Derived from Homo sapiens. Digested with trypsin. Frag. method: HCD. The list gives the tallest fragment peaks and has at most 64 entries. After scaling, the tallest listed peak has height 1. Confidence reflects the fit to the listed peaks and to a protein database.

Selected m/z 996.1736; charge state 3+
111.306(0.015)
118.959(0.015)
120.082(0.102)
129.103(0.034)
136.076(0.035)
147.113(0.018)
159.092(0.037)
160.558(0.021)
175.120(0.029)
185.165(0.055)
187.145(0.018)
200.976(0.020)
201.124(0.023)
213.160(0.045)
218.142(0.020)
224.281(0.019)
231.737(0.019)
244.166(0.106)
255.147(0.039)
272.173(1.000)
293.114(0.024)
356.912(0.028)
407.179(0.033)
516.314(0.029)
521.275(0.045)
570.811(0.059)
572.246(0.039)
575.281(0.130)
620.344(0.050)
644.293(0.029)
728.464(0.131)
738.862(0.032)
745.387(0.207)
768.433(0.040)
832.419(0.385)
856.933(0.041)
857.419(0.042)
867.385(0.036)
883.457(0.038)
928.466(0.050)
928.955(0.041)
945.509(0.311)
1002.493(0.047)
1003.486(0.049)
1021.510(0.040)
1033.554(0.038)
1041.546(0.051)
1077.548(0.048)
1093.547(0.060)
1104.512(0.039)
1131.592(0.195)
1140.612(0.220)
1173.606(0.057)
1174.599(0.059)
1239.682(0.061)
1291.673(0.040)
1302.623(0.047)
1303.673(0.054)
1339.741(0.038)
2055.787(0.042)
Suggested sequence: IDKSHEFALVVVNDDTAWLSGLTSDPR via the M+1 peak
Posterior probability: 0.90
Runners-up: n/a
Modifications: none; Theoretical neutral mass: 2984.4880 Da; Protein: BRISC and BRCA1-A complex member 1 (BABAM1, Q9NWV8); Protein's organism: Homo sapiens; Order not shown by the fragments: I1-F7, V12-D15, T16-A17, G21-L22, T23-D25
Matched peaks: 175.12 = y1 | 272.17 = y2 | 575.28 = y5 | 745.39 = y7 | 832.42 = y8 | 945.51 = y9 | 1131.59 = y10 | 1303.67 = y12 | 857.42 = b7 | 928.47 = b8 | 1041.55 = b9 | 521.28 = b9 2+ | 1140.61 = b10 | 570.81 = b10 2+ | 1239.68 = b11 | 620.34 = b11 2+ | 1077.55 = b19 2+ | 255.15 = y2-NH3 | 883.46 = b16-H2O 2+ | 201.12 = a2 | 185.17 = LV-CO internal | 213.16 = LV internal | 120.08 = F immonium | 159.09 = W immonium